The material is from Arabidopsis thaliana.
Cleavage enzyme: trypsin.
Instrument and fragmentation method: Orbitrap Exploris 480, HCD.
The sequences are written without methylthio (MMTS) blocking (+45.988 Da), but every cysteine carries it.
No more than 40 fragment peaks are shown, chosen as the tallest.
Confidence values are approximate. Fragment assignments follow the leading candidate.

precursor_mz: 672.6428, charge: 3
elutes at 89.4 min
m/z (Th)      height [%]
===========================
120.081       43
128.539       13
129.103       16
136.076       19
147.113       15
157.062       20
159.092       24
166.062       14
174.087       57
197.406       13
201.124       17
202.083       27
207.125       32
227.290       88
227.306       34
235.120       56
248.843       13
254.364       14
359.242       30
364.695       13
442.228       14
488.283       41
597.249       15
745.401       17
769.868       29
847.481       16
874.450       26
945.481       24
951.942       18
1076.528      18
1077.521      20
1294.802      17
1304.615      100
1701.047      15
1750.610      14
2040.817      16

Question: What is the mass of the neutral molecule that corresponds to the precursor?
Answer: Evaluating 3 × (m/z − 1.00728) gives 2014.907 Da.

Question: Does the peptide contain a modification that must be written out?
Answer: No.

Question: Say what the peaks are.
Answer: 359.242 (y3 +ALR), 488.283 (y4 +E), 745.401 (y6 +AW), 874.450 (y7 +E), 945.481 (y8 +A), 1076.528 (y9 +M), 1304.615 (y11 +PM), 769.868 (y13++ +PH), 202.083 (b2 +NS), 364.695 (y6-NH3++), 174.087 (a2), 207.125 (int. PH-CO), 235.120 (int. PH), 120.081 (Imm-F), 159.092 (Imm-W), 1077.521 (y9 iso1)

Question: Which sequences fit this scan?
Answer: NSFEPHPMMAEAWEALR
Confidence: high

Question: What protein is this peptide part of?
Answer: Alkaline/neutral invertase CINV1 (CINV1, Q9LQF2), residues 77 to 93.